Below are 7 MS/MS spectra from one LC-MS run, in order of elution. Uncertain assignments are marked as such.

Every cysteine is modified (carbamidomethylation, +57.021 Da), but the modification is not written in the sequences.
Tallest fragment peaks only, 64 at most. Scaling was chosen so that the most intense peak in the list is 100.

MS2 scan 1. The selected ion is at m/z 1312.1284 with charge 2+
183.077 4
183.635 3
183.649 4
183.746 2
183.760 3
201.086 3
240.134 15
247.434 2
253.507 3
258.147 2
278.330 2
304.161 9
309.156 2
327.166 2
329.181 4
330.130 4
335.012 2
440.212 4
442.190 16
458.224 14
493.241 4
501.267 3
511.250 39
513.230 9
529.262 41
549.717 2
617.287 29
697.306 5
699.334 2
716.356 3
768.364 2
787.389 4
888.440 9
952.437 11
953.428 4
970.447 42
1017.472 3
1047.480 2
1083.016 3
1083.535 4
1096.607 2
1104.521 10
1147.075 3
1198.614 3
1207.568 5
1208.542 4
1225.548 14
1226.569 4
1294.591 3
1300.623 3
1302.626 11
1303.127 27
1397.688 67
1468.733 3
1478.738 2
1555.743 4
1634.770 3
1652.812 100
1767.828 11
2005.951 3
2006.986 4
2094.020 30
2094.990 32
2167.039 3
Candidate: EAEKAPTQDPSAPPVSETAVSPEER isolated at M+1 99%
Elemental formula: C110H176N30O44 | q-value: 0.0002 | Stretches of unproven order: E1-A2, P6-Q8, P14-V15, S21-E23, E24-R25
Ions assigned: 183.077 (b2-H2O), 201.086 (b2), 240.134 (internal EK-H2O), 258.147 (internal EK), 304.161 (y2), 309.156 (internal PTQ-H2O), 327.166 (internal PTQ), 329.181 (internal AEK), 330.130 (b3), 440.212 (b4-H2O), 442.190 (internal PTQD), 458.224 (b4), 501.267 (a5), 511.250 (b5-H2O), 513.230 (y4-NH3), 529.262 (b5), 617.287 (y5), 699.334 (y6-NH3), 716.356 (y6), 787.389 (y7), 888.440 (y8), 952.437 (b9-H2O), 953.428 (b9-NH3), 970.447 (b9), 1017.472 (y9), 1083.016 (y21++), 1104.521 (y10), 1147.075 (y22++), 1207.568 (b12-H2O), 1208.542 (b12-NH3), 1225.548 (b12), 1300.623 (y12), 1302.626 (p-H2O++), 1303.127 (p-NH3++), 1397.688 (y13), 1468.733 (y14), 1555.743 (y15), 1634.770 (y16-H2O), 1652.812 (y16), 1767.828 (y17), 2005.951 (b20), 2094.020 (y20)

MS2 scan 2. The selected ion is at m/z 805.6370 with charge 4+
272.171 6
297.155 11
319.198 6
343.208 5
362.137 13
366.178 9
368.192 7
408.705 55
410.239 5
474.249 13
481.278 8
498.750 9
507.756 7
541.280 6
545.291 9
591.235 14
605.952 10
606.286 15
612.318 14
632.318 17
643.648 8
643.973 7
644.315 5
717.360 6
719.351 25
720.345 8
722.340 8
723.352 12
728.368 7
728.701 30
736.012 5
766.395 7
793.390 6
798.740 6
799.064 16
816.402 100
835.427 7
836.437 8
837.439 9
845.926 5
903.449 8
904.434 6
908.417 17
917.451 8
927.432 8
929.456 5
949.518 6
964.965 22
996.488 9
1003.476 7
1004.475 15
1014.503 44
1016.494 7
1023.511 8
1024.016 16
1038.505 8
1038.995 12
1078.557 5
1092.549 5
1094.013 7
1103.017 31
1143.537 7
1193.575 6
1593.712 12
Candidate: APAQLMPHESTVEHTGELFEPTPSSAMAPR isolated at M+1 99%
Elemental formula: C139H216N38O46S2 | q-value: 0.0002 | Stretches of unproven order: A1-Q4, P7-E17, P29-R30
Ions assigned: 272.171 (y2), 297.155 (internal PAQ), 343.208 (y3), 366.178 (internal VEH), 368.192 (b4), 408.705 (y8++), 410.239 (internal PAQL), 474.249 (y4), 481.278 (b5), 498.750 (y10-H2O++), 507.756 (y10++), 541.280 (internal PAQLM), 545.291 (y5), 605.952 (b17+++), 606.286 (b17+++ iso1), 612.318 (b6), 632.318 (y6), 643.648 (b18+++), 719.351 (y7), 816.402 (y8), 908.417 (b17++), 917.451 (y9), 964.965 (b18++), 996.488 (y10-H2O), 1014.503 (y10), 1038.505 (b19++), 1094.013 (b20-H2O++), 1103.017 (b20++), 1143.537 (y11), 1193.575 (b22-NH3++)

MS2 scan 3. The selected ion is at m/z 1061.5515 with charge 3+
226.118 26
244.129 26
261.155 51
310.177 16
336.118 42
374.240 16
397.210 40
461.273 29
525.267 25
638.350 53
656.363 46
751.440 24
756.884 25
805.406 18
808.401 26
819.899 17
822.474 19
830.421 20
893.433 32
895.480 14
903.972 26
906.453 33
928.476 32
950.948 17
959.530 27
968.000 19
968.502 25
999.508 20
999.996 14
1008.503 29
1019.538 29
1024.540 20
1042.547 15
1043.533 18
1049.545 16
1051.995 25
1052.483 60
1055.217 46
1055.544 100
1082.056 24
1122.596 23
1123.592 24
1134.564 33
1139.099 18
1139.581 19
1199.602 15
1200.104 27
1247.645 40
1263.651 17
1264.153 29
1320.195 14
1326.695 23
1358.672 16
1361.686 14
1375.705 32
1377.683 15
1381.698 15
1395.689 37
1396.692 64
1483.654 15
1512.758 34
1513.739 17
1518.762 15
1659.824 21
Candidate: EAVDKLKEEGLNPVFHQLDITSQESINK isolated at M+1 99%
Elemental formula: C139H225N37O48 | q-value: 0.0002 | Stretches of unproven order: E1-K5, G10-N12, P13-V14, S22-E24, N27-K28
Ions assigned: 244.129 (y2-NH3), 261.155 (y2), 374.240 (y3), 461.273 (y4), 525.267 (b5-H2O), 638.350 (b6-H2O), 656.363 (b6), 756.884 (y13++), 805.406 (y7), 830.421 (y14++), 895.480 (b8-H2O), 903.972 (b16++), 906.453 (y8), 928.476 (y16++), 968.000 (b17++), 968.502 (b17++ iso1), 1019.538 (y9), 1024.540 (b18++), 1042.547 (b9), 1055.217 (p-H2O+++), 1055.544 (p-NH3+++), 1082.056 (b19++), 1134.564 (y10), 1199.602 (y21++), 1200.104 (y21++ iso1), 1247.645 (y11), 1263.651 (y22++), 1264.153 (y22++ iso1), 1320.195 (y23++), 1326.695 (b12), 1358.672 (y12-NH3), 1375.705 (y12), 1395.689 (b25-H2O++), 1512.758 (y13), 1659.824 (y14)

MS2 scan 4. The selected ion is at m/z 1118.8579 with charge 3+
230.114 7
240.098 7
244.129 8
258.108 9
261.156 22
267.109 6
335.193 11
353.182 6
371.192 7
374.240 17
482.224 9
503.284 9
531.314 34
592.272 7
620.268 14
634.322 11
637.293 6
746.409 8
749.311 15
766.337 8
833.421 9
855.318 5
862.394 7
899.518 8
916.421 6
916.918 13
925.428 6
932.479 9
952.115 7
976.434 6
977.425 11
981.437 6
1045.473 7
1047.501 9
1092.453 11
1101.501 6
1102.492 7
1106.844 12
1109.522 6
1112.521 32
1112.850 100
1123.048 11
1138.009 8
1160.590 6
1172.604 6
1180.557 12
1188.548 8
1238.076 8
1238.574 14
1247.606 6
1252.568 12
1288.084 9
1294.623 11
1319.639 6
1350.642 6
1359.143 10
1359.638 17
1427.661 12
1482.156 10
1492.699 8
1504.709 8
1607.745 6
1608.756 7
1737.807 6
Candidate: QELEHELDDLNERLDEQGGATQAQMELNK isolated at M+1 99%
Elemental formula: C137H221N41O55S | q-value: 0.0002 | Stretches of unproven order: Q1-E2, L10-D15, E16-Q17, G18-Q22, A23-Q24, N28-K29
Ions assigned: 230.114 (a2), 240.098 (b2-H2O), 244.129 (y2-NH3), 258.108 (b2), 261.156 (y2), 267.109 (internal EH), 353.182 (b3-H2O), 371.192 (b3), 374.240 (y3), 482.224 (b4-H2O), 503.284 (y4), 620.268 (b5-NH3), 634.322 (y5), 637.293 (b5), 749.311 (b6-NH3), 766.337 (b6), 833.421 (y7), 862.394 (b7-NH3), 916.421 (b15-H2O++), 916.918 (b15-NH3++), 925.428 (b15++), 976.434 (b8-H2O), 977.425 (b8-NH3), 981.437 (b16-NH3++), 1045.473 (b17-NH3++), 1092.453 (b9-NH3), 1102.492 (b19-NH3++), 1112.521 (p-H2O+++), 1112.850 (p-NH3+++), 1123.048 (y20++), 1138.009 (b20-NH3++), 1180.557 (y21++), 1238.076 (y22++), 1238.574 (y22++ iso1), 1247.606 (y12), 1252.568 (b22-NH3++), 1288.084 (b23-NH3++), 1294.623 (y23++), 1359.143 (y24++), 1359.638 (y24++ iso1), 1427.661 (y25++), 1482.156 (b26-NH3++), 1504.709 (y14)

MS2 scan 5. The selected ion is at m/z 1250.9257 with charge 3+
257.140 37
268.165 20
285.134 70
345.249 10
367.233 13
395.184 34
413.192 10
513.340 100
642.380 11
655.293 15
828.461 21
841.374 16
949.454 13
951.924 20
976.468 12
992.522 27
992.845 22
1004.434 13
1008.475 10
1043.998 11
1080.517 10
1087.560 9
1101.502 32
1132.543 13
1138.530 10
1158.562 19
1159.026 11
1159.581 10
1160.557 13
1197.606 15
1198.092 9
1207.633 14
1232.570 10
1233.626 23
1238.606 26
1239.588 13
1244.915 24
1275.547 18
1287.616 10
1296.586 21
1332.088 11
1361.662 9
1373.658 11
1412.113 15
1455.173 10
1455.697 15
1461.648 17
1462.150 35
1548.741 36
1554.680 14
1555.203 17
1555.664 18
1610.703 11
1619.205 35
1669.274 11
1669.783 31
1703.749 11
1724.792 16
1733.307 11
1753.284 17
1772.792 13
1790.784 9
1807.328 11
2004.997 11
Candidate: HFQGGQWYGVDINREDIADNFEACVWEPAVVK isolated at M+1 99%
Elemental formula: C169H241N45O51S | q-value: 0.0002 | Stretches of unproven order: H1-F2, G4-Q6, G9-D11, I12-D16, N20-E22, P28-A29, V30-K32
Ions assigned: 257.140 (a2), 268.165 (internal PAV), 285.134 (b2), 345.249 (y3), 367.233 (internal PAVV), 395.184 (b3-H2O), 413.192 (b3), 513.340 (y5), 642.380 (y6), 655.293 (b6), 828.461 (y7), 841.374 (b7), 951.924 (b16++), 1004.434 (b8), 1008.475 (b17++), 1043.998 (b18++), 1087.560 (y9), 1101.502 (b19++), 1244.915 (p-NH3+++), 1275.547 (b11), 1296.586 (b22++), 1332.088 (b23++), 1373.658 (y24++), 1412.113 (b24++), 1455.173 (y25++), 1461.648 (b25++), 1462.150 (b25++ iso1), 1548.741 (y13), 1554.680 (b26++), 1610.703 (b27-NH3++), 1619.205 (b27++), 1669.274 (y29++), 1669.783 (y29++ iso1), 1724.792 (y30-NH3++), 1733.307 (y30++)

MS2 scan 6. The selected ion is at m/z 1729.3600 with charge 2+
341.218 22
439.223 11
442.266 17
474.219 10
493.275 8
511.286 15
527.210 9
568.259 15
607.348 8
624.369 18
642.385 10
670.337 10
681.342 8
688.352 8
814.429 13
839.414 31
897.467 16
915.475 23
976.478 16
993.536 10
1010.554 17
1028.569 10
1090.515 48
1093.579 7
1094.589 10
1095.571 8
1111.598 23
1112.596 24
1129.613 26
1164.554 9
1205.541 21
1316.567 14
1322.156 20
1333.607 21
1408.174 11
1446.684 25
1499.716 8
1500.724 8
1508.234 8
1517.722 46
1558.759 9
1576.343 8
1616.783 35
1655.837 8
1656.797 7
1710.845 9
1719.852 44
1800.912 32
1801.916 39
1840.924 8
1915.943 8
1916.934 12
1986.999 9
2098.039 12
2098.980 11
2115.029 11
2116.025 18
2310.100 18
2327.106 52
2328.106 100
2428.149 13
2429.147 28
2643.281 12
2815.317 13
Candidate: NLLTSLGDTLTPDQ(deam)ADAIVALQDNHGTIEYEK isolated at M+1 90%
Elemental formula: C149H238N38O56 | Stretches of unproven order: N1-L3, S5-L6, G7-D8, P12-D13, A17-I18, G26-T27, Y30-K32
Ions assigned: 341.218 (b3), 439.223 (y3), 442.266 (b4), 511.286 (b5-H2O), 568.259 (y4), 624.369 (b6-H2O), 642.385 (b6), 681.342 (y5), 814.429 (b8), 839.414 (y7), 897.467 (b9-H2O), 915.475 (b9), 976.478 (y8), 1010.554 (b10-H2O), 1028.569 (b10), 1090.515 (y9), 1111.598 (b11-H2O), 1112.596 (b11-NH3), 1129.613 (b11), 1164.554 (y21++), 1205.541 (y10), 1316.567 (y11-NH3), 1322.156 (y24++), 1333.607 (y11), 1408.174 (y26++), 1446.684 (y12), 1499.716 (y13-H2O), 1500.724 (y13-H2O iso1), 1508.234 (y28++), 1517.722 (y13), 1558.759 (y29++), 1616.783 (y14), 1656.797 (b16), 1719.852 (p-H2O++), 1800.912 (y16), 1801.916 (y16 iso1), 1840.924 (b18), 1915.943 (y17), 1916.934 (y17 iso1), 1986.999 (y18), 2098.039 (y19-H2O), 2098.980 (y19-NH3), 2116.025 (y19), 2310.100 (y21-H2O), 2328.106 (y21), 2429.147 (y22), 2643.281 (y24), 2815.317 (y26)

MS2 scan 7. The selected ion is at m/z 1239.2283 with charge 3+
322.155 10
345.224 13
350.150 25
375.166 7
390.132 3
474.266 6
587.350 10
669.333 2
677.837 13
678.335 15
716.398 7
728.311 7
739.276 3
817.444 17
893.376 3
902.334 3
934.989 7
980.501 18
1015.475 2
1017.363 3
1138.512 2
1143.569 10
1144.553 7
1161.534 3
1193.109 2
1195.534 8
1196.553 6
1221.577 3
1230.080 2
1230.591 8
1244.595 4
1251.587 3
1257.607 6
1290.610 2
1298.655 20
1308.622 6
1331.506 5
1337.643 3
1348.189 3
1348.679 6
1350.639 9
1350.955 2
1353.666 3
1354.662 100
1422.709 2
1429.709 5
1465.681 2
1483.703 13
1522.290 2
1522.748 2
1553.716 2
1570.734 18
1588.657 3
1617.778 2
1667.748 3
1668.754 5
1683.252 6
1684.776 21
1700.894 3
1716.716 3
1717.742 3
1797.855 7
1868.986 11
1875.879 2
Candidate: YWMEEYDWQKQESLLNSEPNYYTEIEGLR isolated at M+2 60%; YWMEEYDWQKQ(deam)ESLLNSEPNYYTEIEGLR isolated at M+1 35%; YWMEEYDWQ(deam)KQESLLNSEPNYYTEIEGLR isolated at M+1 5%
Ions assigned, taking the likeliest candidate: 322.155 (a2), 345.224 (y3), 350.150 (b2), 375.166 (internal PNY), 390.132 (internal MEE), 474.266 (y4), 587.350 (y5), 677.837 (y11++), 678.335 (y11++ iso1), 716.398 (y6), 739.276 (b5), 817.444 (y7), 902.334 (b6), 980.501 (y8), 1017.363 (b7), 1143.569 (y9), 1257.607 (y10), 1331.506 (b9), 1337.643 (y11-NH3), 1354.662 (y11), 1465.681 (y12-H2O), 1483.703 (y12), 1553.716 (y13-NH3), 1570.734 (y13), 1667.748 (y14-NH3), 1668.754 (y14-NH3 iso1), 1684.776 (y14), 1716.716 (b12), 1797.855 (y15)

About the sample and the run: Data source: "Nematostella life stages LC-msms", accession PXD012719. The sample under study is from Nematostella vectensis. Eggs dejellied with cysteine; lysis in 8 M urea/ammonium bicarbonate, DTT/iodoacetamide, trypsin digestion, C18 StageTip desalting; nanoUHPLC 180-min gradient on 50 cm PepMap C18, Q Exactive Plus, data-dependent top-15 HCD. Enzyme: trypsin. Which fragmentation method? HCD.